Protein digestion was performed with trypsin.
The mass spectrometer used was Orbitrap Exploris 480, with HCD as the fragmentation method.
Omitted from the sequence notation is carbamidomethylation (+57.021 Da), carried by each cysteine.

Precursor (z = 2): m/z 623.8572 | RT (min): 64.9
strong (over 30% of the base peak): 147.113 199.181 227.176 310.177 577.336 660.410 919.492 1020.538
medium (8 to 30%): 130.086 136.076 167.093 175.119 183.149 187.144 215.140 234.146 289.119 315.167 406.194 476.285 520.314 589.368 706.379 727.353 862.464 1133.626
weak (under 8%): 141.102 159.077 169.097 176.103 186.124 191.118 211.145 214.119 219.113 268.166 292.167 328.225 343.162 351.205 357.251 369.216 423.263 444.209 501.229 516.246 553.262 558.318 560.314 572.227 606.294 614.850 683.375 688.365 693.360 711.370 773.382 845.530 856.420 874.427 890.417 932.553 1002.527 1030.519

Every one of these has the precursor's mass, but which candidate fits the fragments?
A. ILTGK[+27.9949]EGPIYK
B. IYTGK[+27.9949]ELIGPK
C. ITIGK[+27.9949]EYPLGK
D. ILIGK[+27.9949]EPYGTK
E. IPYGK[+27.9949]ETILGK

ILTGK[+27.9949]EGPIYK, listed as A.

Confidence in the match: 90%
Fragment annotation: 130.086 y1-NH3+; 136.076 imm Y; 147.113 y1+; 159.077 TG internal; 183.149 PI-CO internal; 186.124 GK[+27.9949]-CO internal; 187.144 LT-CO internal; 199.181 a2+; 211.145 PI internal; 214.119 GK[+27.9949] internal; 215.140 LT internal; 227.176 b2+; 268.166 GPI internal; 292.167 y2-H2O+; 310.177 y2+; 315.167 TGK[+27.9949] internal; 328.225 b3+; 343.162 GK[+27.9949]E internal; 423.263 y3+; 444.209 TGK[+27.9949]E internal; 520.314 y4+; 560.314 y5-NH3+; 577.336 y5+; 614.850 precursor-H2O++; 688.365 y6-H2O+; 706.379 y6+; 862.464 y7+; 919.492 y8+; 1002.527 y9-H2O+; 1020.538 y9+; 1133.626 y10+